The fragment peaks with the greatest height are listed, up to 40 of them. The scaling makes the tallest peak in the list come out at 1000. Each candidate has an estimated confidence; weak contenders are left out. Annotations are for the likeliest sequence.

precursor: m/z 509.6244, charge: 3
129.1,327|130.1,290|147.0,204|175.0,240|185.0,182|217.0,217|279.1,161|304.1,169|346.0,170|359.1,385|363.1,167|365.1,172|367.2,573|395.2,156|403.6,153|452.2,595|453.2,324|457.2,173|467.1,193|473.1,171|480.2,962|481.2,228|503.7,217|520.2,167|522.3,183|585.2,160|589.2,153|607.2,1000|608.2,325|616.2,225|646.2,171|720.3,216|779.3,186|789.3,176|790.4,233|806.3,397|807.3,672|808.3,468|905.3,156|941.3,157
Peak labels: 147.0 is y1 +K; 363.1 is y3 +SE; 607.2 is y5 +PF; 304.1 is y5++; 720.3 is y6 +L; 367.2 is b3 +RPL; 480.2 is b4 +I; 807.3 is b7 +PTE; 589.2 is y5-H2O; 789.3 is b7-H2O; 790.4 is b7-NH3; 395.2 is b7-H2O++; 129.1 is a1 or y1-H2O; 503.7 is parent-H2O+++; 481.2 is b4 isotope; 608.2 is y5 isotope
Likeliest peptide: RPLIPTELPFSEK
Estimated probability: 0.99
Mods: none
Precursor error: +0.6 ppm
Matched intensity: 50%
Cleavages seen: 6 of 12
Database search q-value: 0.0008
Measured neutral mass: 1525.851 Da

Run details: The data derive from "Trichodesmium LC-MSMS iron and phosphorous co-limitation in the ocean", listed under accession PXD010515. This one is from Trichodesmium erythraeum IMS101. Sample details: strain: IMS101. Cleavage enzyme: trypsin. Recorded on Orbitrap Fusion. Fragment masses are of low resolution, good to about 0.5 m/z.